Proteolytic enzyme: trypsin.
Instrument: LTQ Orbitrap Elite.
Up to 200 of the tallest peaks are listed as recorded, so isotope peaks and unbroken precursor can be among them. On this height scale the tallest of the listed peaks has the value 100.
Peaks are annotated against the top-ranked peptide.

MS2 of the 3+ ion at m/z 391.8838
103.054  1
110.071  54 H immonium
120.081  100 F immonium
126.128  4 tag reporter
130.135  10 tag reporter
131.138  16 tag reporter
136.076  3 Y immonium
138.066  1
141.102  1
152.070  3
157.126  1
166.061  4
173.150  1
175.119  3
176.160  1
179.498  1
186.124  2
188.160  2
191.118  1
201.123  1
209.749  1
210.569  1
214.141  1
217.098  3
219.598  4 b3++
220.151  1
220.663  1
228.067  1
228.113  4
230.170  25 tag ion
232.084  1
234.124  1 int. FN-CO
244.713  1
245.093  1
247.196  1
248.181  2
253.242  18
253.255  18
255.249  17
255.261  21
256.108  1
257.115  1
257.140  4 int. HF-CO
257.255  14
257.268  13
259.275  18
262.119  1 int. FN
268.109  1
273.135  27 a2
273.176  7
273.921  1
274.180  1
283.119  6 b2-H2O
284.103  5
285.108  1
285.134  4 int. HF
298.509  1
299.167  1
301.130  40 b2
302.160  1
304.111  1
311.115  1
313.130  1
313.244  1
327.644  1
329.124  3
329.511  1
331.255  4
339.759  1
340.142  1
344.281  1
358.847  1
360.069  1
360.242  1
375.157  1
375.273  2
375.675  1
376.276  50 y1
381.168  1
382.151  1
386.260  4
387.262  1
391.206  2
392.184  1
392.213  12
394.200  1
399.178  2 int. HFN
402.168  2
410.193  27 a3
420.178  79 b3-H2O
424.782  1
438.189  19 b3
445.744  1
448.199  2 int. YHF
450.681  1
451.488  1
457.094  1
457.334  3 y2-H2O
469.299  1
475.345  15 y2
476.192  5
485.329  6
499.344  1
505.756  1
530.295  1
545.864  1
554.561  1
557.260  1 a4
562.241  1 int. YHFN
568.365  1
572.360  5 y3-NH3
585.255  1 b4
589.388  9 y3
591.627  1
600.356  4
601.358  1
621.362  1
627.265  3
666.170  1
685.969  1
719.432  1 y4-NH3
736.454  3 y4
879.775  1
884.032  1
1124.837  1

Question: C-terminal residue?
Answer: K = lysine.

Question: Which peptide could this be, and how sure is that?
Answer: HYHFNVK(tmt)
Reliability: 0.98

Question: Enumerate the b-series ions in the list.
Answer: b2, b3 and b4.

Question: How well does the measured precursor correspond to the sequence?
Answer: The error is +0.2 ppm relative to the theoretical m/z of 391.8837.

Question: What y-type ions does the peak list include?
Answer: y1, y2, y3 and y4.